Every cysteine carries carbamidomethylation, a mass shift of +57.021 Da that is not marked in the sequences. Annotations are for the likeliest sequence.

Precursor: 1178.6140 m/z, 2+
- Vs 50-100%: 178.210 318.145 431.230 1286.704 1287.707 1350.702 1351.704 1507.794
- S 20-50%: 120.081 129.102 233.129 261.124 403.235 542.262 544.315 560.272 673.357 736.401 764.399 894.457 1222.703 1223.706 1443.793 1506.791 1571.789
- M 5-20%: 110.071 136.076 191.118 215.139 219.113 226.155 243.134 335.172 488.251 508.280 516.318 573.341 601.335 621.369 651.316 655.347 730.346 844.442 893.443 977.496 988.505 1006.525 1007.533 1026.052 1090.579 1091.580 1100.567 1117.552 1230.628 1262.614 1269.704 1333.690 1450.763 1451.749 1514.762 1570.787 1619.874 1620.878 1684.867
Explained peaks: nothing assigned
Putative IDs: no confident match
Neutral mass: 2355.213 Da

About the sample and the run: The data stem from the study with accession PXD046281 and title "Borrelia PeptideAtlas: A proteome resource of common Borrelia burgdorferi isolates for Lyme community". Species: Borreliella burgdorferi.